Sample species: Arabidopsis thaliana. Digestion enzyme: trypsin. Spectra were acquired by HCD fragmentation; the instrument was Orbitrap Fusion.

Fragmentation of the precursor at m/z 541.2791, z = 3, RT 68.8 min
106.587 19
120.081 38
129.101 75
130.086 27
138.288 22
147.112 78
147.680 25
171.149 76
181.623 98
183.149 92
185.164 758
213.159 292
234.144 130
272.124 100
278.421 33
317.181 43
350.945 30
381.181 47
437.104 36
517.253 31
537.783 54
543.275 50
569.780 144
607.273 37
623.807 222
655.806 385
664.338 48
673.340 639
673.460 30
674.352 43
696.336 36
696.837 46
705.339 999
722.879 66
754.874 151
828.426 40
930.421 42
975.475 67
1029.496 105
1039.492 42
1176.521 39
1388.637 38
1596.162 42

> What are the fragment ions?
705.339: y12++
185.164: a2
673.340: y12-CH4SO++
655.806: y11++
213.159: b2
623.807: y11-CH4SO++
754.874: y13++
569.780: y9++
234.144: y2
272.124: internal-VGD
147.112: y1
129.101: y1-H2O
537.783: y9-CH4SO++
543.275: y5-CH4SO
381.181: y3
696.837: y12-H2O++ isotope
317.181: y3-CH4SO
1039.492: y8
120.081: imm F
607.273: y5
696.336: y12-H2O++
130.086: y1-NH3

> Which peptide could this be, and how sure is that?
LVVGDVFREPEM[+15.9949]SK - 99%